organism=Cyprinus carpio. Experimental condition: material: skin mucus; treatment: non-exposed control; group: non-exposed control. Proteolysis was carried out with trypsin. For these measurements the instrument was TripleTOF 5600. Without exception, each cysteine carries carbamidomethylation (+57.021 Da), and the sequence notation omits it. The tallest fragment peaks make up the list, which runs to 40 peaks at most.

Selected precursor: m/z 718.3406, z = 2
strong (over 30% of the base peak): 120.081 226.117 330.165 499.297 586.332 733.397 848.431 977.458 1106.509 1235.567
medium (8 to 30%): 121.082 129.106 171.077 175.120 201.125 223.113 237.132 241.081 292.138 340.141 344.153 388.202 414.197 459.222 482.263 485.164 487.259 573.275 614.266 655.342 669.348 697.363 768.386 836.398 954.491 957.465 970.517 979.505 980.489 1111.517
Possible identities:
  SLEEEDFSPQVR [almost certain, 99%]
Mass error: +2.8 ppm | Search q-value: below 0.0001 | Precursor neutral mass: 1434.667 Da
What each peak is:
- 120.08: imm. F
- 175.12: y1+
- 201.13: b2+
- 226.12: int. PQ
- 330.17: b3+
- 499.30: y4+
- 586.33: y5+
- 733.40: y6+
- 848.43: y7+
- 977.46: y8+
- 1106.51: y9+
- 1235.57: y10+